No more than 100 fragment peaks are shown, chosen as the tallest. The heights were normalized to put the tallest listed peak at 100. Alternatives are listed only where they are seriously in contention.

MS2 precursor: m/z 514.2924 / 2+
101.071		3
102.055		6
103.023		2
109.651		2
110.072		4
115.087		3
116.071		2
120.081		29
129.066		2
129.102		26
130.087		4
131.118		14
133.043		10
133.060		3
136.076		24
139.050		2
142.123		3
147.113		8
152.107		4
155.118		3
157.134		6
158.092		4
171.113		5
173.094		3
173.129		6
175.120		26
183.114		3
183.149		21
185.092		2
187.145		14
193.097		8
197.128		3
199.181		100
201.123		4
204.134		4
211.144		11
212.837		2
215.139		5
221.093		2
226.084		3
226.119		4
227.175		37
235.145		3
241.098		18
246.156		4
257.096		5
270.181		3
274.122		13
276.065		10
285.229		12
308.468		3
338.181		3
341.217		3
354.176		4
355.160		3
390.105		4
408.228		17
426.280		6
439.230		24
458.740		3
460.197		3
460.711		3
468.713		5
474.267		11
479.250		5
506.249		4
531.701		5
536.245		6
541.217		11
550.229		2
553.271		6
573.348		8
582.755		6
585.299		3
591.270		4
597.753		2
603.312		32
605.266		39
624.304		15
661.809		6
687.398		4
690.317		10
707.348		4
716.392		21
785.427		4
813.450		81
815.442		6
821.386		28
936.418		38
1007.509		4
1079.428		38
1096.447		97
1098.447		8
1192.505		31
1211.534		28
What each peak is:
175.12  y1+ +R
246.16  y2+ +A
474.27  y4+ +VE
603.31  y5+ +E
716.39  y6+ +L
813.45  y7+ +P
215.14  b2+ +LT
158.09  y1-NH3+
585.30  y5-H2O+
197.13  b2-H2O+
187.15  a2+
102.06  imm E
Best match: LTPLEVEAR
Probability: 99%
Modifications: none
Formula: C45H78N12O15
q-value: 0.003
Protein's organism: Drosophila melanogaster
Measured neutral mass: 1026.570 Da
Order not shown by the fragments: L1-T2, V6-E7

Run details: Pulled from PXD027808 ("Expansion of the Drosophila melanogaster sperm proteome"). The origin of the sample is Drosophila melanogaster. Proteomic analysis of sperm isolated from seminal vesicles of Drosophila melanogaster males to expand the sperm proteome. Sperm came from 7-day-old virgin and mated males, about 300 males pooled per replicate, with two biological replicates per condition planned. The sample: strain: w1118; material: sperm from seminal vesicles; time: 7 days old; medium: cornmeal medium. The digest was prepared with trypsin. The mass spectrometer was Q Exactive.